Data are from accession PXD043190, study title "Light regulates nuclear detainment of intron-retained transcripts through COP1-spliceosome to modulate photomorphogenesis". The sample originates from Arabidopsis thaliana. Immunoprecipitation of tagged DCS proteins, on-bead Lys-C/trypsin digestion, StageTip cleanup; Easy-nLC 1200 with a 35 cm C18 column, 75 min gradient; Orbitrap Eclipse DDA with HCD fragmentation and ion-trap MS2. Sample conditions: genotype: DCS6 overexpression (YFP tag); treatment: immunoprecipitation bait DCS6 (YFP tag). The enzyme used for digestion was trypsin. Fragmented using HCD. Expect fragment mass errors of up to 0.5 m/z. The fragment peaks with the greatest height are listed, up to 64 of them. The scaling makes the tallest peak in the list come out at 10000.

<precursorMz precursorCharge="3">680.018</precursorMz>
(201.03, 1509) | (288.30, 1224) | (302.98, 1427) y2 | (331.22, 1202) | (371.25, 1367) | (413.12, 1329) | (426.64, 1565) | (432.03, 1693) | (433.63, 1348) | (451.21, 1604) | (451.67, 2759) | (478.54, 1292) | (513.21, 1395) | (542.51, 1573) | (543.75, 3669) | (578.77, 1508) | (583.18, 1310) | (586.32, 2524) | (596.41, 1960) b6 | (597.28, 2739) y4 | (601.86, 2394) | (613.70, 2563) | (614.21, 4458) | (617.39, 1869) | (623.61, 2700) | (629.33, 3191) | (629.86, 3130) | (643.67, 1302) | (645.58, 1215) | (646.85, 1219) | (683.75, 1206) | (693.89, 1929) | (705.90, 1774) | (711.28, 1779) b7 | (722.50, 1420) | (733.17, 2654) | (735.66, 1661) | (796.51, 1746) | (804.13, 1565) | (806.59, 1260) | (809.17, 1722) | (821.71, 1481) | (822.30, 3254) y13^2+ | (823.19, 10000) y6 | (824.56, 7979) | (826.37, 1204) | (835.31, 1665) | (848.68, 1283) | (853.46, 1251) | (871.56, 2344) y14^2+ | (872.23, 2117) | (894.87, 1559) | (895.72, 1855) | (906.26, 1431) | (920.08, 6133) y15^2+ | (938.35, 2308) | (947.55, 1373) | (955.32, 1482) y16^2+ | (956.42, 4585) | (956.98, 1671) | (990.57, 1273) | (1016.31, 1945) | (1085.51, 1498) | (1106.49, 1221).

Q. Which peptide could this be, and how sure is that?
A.
  KAPVLSDKDFNPEFFQR, probability 0.99

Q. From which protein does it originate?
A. Microtubule-associated protein TORTIFOLIA1 (TOR1, Q9T041), residues 392 to 408 (not unique: other genes encoding it, 2).

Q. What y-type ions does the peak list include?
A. y2, y4, y6, y13, y14, y15 and y16.

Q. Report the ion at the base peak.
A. At m/z 823.19 the ion is y6, which denotes the last 6 residues (PEFFQR), charge 1+.

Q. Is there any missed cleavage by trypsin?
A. Cleavage was missed after K1 and K8, for a total of 2.